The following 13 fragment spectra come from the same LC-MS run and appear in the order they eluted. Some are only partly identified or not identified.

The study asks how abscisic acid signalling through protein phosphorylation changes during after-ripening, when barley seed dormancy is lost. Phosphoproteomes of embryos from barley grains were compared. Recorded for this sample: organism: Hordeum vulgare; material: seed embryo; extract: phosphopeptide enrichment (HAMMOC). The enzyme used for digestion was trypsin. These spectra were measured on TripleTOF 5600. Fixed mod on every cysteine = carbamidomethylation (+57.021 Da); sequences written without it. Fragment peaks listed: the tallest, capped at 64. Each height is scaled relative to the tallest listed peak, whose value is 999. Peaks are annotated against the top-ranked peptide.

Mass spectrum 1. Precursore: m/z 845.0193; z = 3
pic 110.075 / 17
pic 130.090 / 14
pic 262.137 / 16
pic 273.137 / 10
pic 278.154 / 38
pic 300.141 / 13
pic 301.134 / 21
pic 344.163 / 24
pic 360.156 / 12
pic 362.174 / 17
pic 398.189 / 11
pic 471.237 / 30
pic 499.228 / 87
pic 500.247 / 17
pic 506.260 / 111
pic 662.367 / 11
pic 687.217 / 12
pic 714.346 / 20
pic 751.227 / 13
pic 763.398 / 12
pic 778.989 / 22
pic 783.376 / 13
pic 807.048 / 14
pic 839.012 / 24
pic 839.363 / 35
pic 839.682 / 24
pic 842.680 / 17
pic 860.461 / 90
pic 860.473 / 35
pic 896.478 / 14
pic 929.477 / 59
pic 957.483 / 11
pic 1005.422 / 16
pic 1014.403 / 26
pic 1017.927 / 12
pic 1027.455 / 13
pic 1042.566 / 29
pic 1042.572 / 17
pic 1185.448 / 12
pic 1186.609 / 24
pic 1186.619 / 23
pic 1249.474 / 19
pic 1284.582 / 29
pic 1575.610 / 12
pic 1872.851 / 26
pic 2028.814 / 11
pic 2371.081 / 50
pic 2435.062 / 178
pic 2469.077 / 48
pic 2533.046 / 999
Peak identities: precursor (2533.046) | y4 (506.260) | y7 (860.461) | b4 (499.228) | y8-H3PO4 (929.477) | a4 (471.237) | y9-H3PO4 (1042.566) | y11 (1284.582) | b17^2 (1014.403) | b3-H2O (344.163) | precursor-H2O^3 (839.012) | y11-H3PO4 (1186.619) | y19^3 (778.989) | b10 (1249.474) | b3 (362.174) | y2 (262.137) | y8 (1027.455) | internal PM(+15.99)M(+15.99)DED (751.227) | b20-NH3^2 (1185.448) | y17^2 (1017.927) | internal PFD (360.156) | y6 (763.398) | b14-H3PO4 (1575.610) | y5 (662.367)
Candidates, best first: {"TPYHPM(+15.99)M(+15.99)DEDGSLS(+79.97)PTRPFDK": 0.99}
Modifications: oxidation on M6, oxidation on M7 and phosphorylation on S14
Precursor mass error: +0.9 ppm

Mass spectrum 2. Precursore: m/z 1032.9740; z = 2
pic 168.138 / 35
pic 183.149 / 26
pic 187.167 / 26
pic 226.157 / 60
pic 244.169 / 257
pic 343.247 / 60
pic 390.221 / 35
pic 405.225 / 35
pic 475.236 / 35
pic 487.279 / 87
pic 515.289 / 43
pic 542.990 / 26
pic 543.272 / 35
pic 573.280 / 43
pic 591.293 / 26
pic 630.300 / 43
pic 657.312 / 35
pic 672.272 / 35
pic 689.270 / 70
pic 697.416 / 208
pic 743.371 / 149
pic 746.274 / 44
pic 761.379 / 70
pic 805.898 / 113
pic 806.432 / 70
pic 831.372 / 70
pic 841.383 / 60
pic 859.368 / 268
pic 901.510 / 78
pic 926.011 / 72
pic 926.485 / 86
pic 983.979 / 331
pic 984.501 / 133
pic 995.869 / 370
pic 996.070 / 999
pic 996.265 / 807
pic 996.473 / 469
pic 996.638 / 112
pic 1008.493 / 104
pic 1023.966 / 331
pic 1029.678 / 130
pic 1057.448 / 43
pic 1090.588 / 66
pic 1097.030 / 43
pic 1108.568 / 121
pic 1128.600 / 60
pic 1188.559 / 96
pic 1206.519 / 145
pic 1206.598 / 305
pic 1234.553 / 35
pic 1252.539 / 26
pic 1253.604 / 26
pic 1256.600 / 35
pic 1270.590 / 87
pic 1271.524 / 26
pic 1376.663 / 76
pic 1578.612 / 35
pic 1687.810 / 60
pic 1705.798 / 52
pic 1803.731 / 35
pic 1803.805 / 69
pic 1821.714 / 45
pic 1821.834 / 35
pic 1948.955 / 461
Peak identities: precursor-H2O^2 (1023.966) | precursor-H3PO4^2 (983.979) | y12 (1206.598) | b8 (859.368) | y2 (244.169) | y7 (697.416) | y16^2 (805.898) | y10 (1008.493) | y12-H2O (1188.559) | y5 (487.279) | y14 (1376.663) | b8-H3PO4 (761.379) | a8 (831.372) | b6 (689.270) | b18-H2O (1803.805) | b7 (746.274) | internal PHGI (405.225) | b6-H3PO4 (591.293)
Candidates, best first: {"LSSS(+79.97)PHGIPTGSS(+79.97)PIGSVPK": 0.35, "LS(+79.97)SSPHGIPTGSS(+79.97)PIGSVPK": 0.20, "LSSS(+79.97)PHGIPTGS(+79.97)SPIGSVPK": 0.10, "LSS(+79.97)SPHGIPTGSS(+79.97)PIGSVPK": 0.05}

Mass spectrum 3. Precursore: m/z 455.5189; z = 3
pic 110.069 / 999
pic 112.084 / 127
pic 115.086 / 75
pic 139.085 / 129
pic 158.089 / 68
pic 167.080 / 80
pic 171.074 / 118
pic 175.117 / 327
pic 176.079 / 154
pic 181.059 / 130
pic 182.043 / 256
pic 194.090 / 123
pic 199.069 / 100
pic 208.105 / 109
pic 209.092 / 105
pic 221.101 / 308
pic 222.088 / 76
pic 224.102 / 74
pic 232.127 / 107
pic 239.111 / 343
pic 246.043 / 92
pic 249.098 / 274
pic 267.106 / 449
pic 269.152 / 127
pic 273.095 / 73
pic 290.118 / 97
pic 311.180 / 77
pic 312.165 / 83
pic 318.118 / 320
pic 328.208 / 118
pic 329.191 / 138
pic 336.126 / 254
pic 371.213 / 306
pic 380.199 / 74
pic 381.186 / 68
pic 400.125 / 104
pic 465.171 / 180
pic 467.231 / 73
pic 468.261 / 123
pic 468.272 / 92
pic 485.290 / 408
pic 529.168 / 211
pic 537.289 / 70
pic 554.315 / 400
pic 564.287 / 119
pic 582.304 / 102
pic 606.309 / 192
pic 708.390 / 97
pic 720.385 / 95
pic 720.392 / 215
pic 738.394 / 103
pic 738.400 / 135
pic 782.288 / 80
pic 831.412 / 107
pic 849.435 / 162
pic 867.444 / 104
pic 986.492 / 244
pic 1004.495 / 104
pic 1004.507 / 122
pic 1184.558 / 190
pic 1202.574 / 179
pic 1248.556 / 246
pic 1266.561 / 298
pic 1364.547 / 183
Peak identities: H immonium (110.069) | y4 (485.290) | y5-H3PO4 (554.315) | y1 (175.117) | y3-NH3 (371.213) | b4 (529.168) | precursor (1364.547) | b4-CH4SO (465.171) | y7-H3PO4 (738.400) | y9-H3PO4 (1004.507) | b3 (400.125) | y8-H3PO4 (867.444) | b2-CH4SO (199.069) | y4-NH3 (468.272) | b7-H3PO4 (782.288)
Candidates, best first: {"DM(+15.99)HEPSS(+79.97)PGRR": 0.90, "DM(+15.99)HEPS(+79.97)SPGRR": 0.05}
Modifications: oxidation on M2 and phosphorylation on S7
Precursor mass error: +0.6 ppm

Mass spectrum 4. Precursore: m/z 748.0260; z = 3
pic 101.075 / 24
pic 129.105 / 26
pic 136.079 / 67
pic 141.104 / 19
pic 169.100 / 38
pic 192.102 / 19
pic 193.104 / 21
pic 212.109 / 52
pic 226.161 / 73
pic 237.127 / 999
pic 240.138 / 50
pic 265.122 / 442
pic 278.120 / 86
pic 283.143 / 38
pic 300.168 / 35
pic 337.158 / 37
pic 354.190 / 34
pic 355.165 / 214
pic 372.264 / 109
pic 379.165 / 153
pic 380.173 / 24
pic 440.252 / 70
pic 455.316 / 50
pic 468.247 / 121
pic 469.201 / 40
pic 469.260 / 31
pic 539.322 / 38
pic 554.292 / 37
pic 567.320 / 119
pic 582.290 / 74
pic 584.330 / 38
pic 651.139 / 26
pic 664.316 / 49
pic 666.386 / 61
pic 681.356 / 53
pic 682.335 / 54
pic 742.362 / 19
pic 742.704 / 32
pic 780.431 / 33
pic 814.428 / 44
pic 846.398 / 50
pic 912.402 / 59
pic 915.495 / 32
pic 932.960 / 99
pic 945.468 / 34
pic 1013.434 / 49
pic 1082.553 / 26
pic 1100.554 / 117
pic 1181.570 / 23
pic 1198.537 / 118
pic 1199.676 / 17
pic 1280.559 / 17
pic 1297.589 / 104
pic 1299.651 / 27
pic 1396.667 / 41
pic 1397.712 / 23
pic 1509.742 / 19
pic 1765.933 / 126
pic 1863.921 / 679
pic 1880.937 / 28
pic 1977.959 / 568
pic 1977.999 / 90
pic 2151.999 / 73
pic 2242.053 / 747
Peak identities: a2 (237.127) | precursor (2242.053) | y17 (1863.921) | y18 (1977.959) | b2 (265.122) | b3 (379.165) | y17-H3PO4 (1765.933) | internal PAADL (468.247) | y10 (1198.537) | y10-H3PO4 (1100.554) | y3 (372.264) | y11 (1297.589) | y7 (912.402) | b8 (846.398) | y5-H2O (664.316) | y7-H3PO4 (814.428) | y12 (1396.667) | y5-H3PO4 (584.330) | b9 (945.468) | y8-H3PO4 (915.495) | precursor-NH3^3 (742.362) | y13 (1509.742) | y11-NH3 (1280.559)
Candidates, best first: {"TYNPAADLVVGQTTEET(+79.97)PKK": 0.95}
Modifications: phosphorylation on T17
Precursor mass error: -0.2 ppm

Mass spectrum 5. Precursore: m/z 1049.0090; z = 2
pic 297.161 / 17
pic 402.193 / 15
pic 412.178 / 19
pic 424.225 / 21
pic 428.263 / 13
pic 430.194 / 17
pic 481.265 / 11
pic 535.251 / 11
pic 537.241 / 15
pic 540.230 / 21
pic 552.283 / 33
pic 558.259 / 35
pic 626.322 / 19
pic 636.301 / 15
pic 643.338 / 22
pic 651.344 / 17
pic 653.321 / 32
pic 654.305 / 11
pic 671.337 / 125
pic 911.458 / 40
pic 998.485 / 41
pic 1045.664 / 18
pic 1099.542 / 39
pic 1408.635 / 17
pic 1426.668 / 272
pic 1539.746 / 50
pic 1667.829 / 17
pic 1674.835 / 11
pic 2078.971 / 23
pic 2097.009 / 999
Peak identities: precursor (2097.009) | y12 (1426.668) | b7 (671.337) | y13 (1539.746) | b10 (998.485) | y7 (911.458) | b11 (1099.542) | b6 (558.259) | y4 (552.283) | b7-H2O (653.321) | a7 (643.338) | y3 (424.225) | b5-H2O (412.178) | y5 (651.344) | y14 (1667.829) | b5 (430.194) | b7-NH3 (654.305) | y4-NH3 (535.251)
Candidates, best first: {"AGDSVQLPTETSPYVQYNK": 0.99}
Modifications: none
Precursor mass error: -1.3 ppm

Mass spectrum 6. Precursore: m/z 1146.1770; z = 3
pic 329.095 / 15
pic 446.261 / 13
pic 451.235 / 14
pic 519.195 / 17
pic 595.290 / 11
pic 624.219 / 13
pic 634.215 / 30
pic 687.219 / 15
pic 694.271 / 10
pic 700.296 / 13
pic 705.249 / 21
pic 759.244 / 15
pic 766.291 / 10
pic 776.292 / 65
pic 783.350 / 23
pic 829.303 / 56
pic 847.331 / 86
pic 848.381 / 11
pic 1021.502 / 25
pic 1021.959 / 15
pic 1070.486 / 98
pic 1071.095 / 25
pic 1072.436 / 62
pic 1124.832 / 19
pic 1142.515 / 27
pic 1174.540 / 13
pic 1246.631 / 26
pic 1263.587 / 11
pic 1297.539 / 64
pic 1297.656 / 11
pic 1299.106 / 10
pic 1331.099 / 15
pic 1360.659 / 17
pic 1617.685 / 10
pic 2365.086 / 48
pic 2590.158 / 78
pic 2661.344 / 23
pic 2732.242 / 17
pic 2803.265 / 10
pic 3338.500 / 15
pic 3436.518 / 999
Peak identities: precursor (3436.518) | y19^2 (1070.486) | b9 (847.331) | y24 (2590.158) | b8 (776.292) | b14 (1297.539) | b11 (1072.436) | b9-H2O (829.303) | y22 (2365.086) | b6 (634.215) | y24-H3PO4^2 (1246.631) | y19-H3PO4^2 (1021.502) | b7 (705.249) | b5 (519.195) | y12 (1360.659) | y26 (2732.242) | y18^2 (1021.959) | y25^2 (1331.099) | y4 (446.261) | y22-NH3^2 (1174.540) | y27 (2803.265)
Candidates, best first: {"AM(+15.99)DGQDAAAPQPGAPPPHPSS(+79.97)PLTQQAM(+15.99)ELEGK": 0.70, "AM(+15.99)DGQDAAAPQPGAPPPHPS(+79.97)SPLTQQAM(+15.99)ELEGK": 0.15}

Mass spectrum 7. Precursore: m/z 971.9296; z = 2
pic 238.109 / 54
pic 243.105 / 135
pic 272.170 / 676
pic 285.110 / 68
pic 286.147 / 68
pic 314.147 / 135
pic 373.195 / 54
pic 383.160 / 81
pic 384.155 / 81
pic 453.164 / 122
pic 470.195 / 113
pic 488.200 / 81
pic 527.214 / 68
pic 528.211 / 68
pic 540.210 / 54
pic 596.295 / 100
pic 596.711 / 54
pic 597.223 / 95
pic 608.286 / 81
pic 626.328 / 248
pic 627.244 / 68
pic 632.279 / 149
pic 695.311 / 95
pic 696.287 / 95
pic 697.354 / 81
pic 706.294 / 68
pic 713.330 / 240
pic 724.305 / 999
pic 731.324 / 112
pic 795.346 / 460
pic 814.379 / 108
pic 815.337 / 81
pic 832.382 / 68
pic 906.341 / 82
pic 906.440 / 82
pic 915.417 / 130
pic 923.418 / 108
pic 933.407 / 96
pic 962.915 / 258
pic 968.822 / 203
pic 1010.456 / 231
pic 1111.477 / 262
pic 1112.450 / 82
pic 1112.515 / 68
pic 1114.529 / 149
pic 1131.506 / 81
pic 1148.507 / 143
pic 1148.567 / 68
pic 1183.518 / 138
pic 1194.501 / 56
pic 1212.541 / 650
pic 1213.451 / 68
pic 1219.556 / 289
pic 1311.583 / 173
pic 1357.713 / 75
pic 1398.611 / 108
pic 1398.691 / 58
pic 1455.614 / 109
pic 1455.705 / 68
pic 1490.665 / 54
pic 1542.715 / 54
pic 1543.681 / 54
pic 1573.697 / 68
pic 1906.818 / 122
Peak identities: y6 (724.305) | y2 (272.170) | y11 (1212.541) | y7 (795.346) | b14 (1219.556) | y10 (1111.477) | precursor-H2O^2 (962.915) | y6-H3PO4 (626.328) | b9-H2O (713.330) | y12 (1311.583) | y11-H3PO4 (1114.529) | b13 (1148.507) | b3 (243.105) | b4 (314.147) | b11-H2O (915.417) | b6-H2O (470.195) | b9 (731.324) | b10-H2O (814.379) | y13 (1398.611) | b5-H2O (383.160) | b5-NH3 (384.155) | y7-H3PO4 (697.354) | b10-NH3 (815.337) | b13-NH3 (1131.506) | a4 (286.147) | b7-NH3 (528.211) | b18-H3PO4 (1573.697) | b7-H2O (527.214) | y5 (627.244) | y6-H2O (706.294) | b10 (832.382) | y11-H2O (1194.501) | y4 (540.210) | b17 (1490.665)
Candidates, best first: {"GANASSGSVTTSQAPSST(+79.97)PR": 0.90, "GANASSGSVTTSQAPSS(+79.97)TPR": 0.10}
Modifications: phosphorylation on T18
Precursor mass error: +0.9 ppm

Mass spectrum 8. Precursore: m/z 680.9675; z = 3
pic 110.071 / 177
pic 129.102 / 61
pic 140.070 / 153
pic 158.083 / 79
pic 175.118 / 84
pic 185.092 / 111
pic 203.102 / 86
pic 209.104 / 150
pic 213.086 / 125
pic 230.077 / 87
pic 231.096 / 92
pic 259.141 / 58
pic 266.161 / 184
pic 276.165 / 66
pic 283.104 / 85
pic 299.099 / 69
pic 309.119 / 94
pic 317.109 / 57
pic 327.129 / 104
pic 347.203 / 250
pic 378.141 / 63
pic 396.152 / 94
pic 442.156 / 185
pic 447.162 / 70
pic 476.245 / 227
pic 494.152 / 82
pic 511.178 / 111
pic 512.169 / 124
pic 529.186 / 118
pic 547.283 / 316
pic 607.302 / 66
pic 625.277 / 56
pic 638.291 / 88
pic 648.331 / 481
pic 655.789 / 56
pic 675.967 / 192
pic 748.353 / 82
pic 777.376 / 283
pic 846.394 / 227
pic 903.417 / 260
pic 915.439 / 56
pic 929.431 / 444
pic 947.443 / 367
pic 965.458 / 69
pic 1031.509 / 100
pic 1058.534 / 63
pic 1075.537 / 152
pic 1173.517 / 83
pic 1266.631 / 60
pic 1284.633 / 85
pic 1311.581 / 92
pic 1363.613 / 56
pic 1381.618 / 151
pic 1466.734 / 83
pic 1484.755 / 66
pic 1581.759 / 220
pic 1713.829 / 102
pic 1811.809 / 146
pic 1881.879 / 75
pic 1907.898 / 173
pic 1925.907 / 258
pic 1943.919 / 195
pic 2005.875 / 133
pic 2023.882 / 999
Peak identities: y6 (648.331) | y9-H3PO4 (947.443) | y5 (547.283) | y7 (777.376) | y3 (347.203) | y8-H3PO4 (846.394) | y4 (476.245) | b4-H2O (442.156) | H immonium (110.071) | y10-H3PO4 (1075.537) | y12 (1381.618) | b2-H2O (213.086) | b5-H2O (529.186) | b3-H2O (327.129) | b2 (231.096) | a2 (203.102) | y1 (175.118) | y10 (1173.517) | internal NDS-H2O (299.099) | y2 (276.165) | y2-NH3 (259.141) | internal NDS (317.109) | y11^2 (655.789) | y12-H2O (1363.613)
Candidates, best first: {"ETNDSLAHKTS(+79.97)ETAEATR": 0.95}
Modifications: phosphorylation on S11
Precursor mass error: +0.5 ppm

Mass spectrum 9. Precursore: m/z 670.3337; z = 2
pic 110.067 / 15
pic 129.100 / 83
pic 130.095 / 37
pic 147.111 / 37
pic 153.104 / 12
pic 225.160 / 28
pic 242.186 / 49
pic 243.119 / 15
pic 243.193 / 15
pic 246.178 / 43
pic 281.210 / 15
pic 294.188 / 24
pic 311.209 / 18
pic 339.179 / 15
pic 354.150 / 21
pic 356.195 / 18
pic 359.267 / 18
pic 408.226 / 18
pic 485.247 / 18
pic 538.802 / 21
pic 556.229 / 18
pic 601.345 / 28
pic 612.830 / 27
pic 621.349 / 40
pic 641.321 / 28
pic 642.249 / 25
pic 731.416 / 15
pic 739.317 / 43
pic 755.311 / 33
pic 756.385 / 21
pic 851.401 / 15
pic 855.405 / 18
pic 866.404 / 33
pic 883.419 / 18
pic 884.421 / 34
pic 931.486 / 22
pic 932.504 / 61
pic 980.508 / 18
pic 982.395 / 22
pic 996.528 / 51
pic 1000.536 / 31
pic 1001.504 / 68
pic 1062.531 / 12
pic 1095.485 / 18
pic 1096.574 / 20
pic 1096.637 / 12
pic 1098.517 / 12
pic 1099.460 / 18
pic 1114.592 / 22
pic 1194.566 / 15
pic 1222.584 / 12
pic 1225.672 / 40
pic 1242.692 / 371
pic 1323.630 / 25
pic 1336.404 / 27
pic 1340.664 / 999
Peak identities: b9-H3PO4 (996.528) | b2 (242.186) | b6 (739.317) | y2 (246.178) | precursor-H3PO4^2 (621.349) | y1 (147.111) | b2-NH3 (225.160) | b6-H3PO4 (641.321) | y8 (931.486) | b3-H3PO4 (311.209) | y3 (359.267) | b8-H3PO4 (883.419)
Candidates, best first: {"KIS(+79.97)NSENQLVK": 0.85}
Modifications: phosphorylation on S3
Precursor mass error: -1.2 ppm

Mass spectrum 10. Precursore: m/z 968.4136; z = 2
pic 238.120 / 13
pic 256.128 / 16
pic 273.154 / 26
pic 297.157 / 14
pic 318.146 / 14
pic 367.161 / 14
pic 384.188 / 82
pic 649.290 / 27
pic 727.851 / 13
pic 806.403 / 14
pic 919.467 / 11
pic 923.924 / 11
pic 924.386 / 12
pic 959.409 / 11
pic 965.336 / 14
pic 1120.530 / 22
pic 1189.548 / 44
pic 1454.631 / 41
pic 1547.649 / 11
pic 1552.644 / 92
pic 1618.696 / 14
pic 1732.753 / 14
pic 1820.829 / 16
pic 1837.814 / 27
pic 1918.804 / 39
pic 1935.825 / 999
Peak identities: precursor (1935.825) | y13 (1552.644) | b4 (384.188) | b11-H3PO4 (1189.548) | y6 (649.290) | b10 (1120.530) | b3 (256.128) | b14 (1618.696) | b4-NH3 (367.161) | internal PAQ (297.157) | b15 (1732.753) | y3 (318.146) | y13-H3PO4^2 (727.851) | b3-H2O (238.120) | precursor-H2O^2 (959.409) | b13 (1547.649)
Candidates, best first: {"SPAQPPQREES(+79.97)PYANNA": 0.90}
Modifications: phosphorylation on S11
Precursor mass error: -1.7 ppm

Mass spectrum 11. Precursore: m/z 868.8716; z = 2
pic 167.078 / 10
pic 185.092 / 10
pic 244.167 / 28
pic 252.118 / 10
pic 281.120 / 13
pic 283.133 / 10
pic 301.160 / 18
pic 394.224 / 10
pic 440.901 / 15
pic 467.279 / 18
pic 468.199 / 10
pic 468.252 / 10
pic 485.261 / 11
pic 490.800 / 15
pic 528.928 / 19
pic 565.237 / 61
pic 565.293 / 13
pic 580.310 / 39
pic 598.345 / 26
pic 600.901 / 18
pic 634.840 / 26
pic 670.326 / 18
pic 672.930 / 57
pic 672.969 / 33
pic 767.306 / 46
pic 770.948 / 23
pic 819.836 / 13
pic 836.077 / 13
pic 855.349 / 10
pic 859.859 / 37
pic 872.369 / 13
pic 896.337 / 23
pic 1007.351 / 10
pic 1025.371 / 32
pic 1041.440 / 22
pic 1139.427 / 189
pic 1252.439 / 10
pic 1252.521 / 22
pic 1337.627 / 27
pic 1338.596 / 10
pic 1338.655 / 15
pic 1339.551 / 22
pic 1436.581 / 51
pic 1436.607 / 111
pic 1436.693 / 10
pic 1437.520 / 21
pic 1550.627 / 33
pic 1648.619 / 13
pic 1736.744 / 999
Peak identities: precursor (1736.744) | y10 (1139.427) | y13 (1436.607) | y5 (565.237) | y7 (767.306) | b6-H2O (580.310) | precursor-H2O^2 (859.859) | y14 (1550.627) | y9 (1025.371) | y2 (244.167) | y8 (896.337) | y10-H3PO4 (1041.440) | y12 (1339.551) | y11 (1252.521) | y13-H3PO4 (1338.596)
Candidates, best first: {"VSNPSINEESDGPS(+79.97)PK": 0.98}
Modifications: phosphorylation on S14
Precursor mass error: -0.9 ppm

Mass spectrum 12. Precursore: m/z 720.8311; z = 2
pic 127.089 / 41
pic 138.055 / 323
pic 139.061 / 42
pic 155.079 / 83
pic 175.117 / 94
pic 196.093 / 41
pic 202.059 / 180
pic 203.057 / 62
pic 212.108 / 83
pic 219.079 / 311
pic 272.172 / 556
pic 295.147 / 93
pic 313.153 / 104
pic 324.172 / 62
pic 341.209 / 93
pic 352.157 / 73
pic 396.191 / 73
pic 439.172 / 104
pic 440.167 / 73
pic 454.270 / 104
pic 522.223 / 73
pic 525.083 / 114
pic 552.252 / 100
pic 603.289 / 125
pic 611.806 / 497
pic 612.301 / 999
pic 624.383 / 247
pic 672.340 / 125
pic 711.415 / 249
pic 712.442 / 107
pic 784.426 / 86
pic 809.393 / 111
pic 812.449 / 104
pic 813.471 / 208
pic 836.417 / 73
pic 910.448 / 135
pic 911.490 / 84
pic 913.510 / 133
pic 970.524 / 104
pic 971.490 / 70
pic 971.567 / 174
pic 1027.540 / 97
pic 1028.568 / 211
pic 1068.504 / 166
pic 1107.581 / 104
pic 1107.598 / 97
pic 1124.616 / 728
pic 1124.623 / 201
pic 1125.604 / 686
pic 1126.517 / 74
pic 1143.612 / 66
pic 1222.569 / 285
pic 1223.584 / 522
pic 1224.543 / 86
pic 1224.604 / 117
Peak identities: y12-H3PO4 (1124.616) | y2 (272.172) | y12^2 (611.806) | b2 (219.079) | y12 (1222.569) | y7-H3PO4 (711.415) | y6-H3PO4 (624.383) | y10 (1068.504) | y8 (910.448) | y9-H3PO4 (913.510) | y12-NH3^2 (603.289) | y7 (809.393) | y8-H3PO4 (812.449) | y10-H3PO4 (970.524) | internal PGGT (313.153) | y3 (439.172) | y4-H3PO4 (454.270) | y4 (552.252) | y11-H3PO4 (1027.540) | y1 (175.117) | y7-H2O^2 (396.191)
Candidates, best first: {"AM(+15.99)PGGTTSGIIS(+79.97)PR": 0.99}
Modifications: oxidation on M2 and phosphorylation on S12
Precursor mass error: -0.2 ppm

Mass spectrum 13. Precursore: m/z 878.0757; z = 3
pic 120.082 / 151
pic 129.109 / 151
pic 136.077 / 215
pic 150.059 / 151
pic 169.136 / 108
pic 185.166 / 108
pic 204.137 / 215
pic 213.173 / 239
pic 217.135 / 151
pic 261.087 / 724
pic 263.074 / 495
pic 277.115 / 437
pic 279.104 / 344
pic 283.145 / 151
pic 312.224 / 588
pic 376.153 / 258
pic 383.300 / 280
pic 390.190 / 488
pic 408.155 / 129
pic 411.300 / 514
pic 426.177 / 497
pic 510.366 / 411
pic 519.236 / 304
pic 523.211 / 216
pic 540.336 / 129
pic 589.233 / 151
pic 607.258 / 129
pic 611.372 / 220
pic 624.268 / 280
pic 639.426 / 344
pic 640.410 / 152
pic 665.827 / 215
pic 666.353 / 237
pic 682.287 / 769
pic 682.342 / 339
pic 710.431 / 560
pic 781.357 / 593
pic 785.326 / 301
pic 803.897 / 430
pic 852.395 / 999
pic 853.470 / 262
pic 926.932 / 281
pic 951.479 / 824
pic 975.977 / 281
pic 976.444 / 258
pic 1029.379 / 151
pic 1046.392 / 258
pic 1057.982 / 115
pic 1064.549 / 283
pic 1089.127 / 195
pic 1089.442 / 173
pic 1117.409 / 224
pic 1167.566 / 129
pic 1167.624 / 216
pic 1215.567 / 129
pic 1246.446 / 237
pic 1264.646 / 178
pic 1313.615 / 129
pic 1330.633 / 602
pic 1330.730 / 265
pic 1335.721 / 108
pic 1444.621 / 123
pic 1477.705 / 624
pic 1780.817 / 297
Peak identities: y8 (852.395) | y9 (951.479) | y7 (781.357) | b2 (263.074) | y5 (519.236) | b16 (1780.817) | y10 (1064.549) | b5 (624.268) | b3 (376.153) | Y immonium (136.077) | y2 (204.137) | y12 (1264.646) | F immonium (120.082)
Candidates, best first: {"DM(+15.99)LFTTSQDNQAEALVAVYEGEGK": 0.90}
Modifications: oxidation on M2
Precursor mass error: +1.6 ppm